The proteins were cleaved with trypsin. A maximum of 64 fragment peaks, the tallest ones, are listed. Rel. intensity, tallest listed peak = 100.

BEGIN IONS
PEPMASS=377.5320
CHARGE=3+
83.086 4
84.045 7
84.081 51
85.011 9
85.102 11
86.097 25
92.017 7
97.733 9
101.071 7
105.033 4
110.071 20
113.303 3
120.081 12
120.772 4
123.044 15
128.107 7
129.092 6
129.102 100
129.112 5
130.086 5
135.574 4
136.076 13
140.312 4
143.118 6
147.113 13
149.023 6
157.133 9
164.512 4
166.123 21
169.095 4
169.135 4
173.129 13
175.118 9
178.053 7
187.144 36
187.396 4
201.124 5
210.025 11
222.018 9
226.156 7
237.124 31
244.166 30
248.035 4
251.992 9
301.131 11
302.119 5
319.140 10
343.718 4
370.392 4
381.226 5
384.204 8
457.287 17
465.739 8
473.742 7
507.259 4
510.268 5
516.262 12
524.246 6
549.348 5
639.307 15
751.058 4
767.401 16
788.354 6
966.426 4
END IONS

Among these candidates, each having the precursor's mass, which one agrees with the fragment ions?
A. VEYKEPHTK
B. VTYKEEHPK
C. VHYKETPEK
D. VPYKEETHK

B, namely VTYKEEHPK.

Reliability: high, 99%
Peak labels: 84.045 (Imm-E-H2O), 84.081 (Imm-K-NH3), 110.071 (Imm-H), 129.102 (y1-H2O), 130.086 (y1-NH3), 136.076 (Imm-Y), 147.113 (y1), 173.129 (a2), 201.124 (b2), 226.156 (y2-H2O), 244.166 (y2), 381.226 (y3), 384.204 (y6^2), 465.739 (y7^2), 507.259 (y8-H2O^2), 510.268 (y4), 516.262 (y8^2), 524.246 (int. KEEH), 639.307 (y5), 767.401 (y6)